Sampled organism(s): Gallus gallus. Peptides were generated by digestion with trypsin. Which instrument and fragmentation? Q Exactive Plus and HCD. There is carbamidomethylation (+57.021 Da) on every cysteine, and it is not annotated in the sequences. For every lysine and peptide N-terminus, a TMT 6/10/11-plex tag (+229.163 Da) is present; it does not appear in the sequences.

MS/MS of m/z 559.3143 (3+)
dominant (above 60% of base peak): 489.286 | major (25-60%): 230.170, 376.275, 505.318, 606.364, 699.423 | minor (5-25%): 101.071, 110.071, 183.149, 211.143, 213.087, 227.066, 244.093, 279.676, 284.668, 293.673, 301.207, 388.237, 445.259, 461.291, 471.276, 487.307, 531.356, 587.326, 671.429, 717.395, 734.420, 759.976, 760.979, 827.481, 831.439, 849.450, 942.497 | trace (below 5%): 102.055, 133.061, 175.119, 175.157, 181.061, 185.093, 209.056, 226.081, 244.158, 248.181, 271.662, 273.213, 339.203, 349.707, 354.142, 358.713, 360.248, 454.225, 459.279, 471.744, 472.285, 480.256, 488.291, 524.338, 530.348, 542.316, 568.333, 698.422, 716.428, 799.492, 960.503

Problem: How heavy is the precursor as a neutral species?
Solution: Subtract 1.00728 from the m/z and multiply the result by 3: 1674.921 Da.

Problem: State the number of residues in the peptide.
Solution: The peptide has 11 residues.

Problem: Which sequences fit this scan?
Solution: ASTPLQDQTEK
Est. probability: 99%

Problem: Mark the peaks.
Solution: imm. Q at 101.071, imm. E at 102.055, internal-PL-28 at 183.149, internal-PL at 211.143, cleaved tag at 230.170, internal-QD at 244.093, y2-18^2 at 244.158, a1 at 273.213, b1 at 301.207, internal-PLQ at 339.203, y4-18^2 at 358.713, y1 at 376.275, b2 at 388.237, internal-PLQD at 454.225, a3 at 461.291, b3-18 at 471.276, y6-18^2 at 480.256, y2-18 at 487.307, y2-17 at 488.291, b3 at 489.286, y2 at 505.318, b4-18 at 568.333, y3 at 606.364, a5 at 671.429, b5 at 699.423, y4-17 at 717.395, y4 at 734.420, b6 at 827.481, y5-18 at 831.439, y5 at 849.450

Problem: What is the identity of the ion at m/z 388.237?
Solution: At m/z 388.237: b2, corresponding to the first 2 residues (AS), charge 1+.

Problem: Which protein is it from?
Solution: Double-stranded RNA-binding protein Staufen homolog 2 (STAU2, A0A8V0XED3), residues 403 to 413 (not unique: other genes encoding it, 1).

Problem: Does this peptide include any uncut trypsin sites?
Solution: Zero.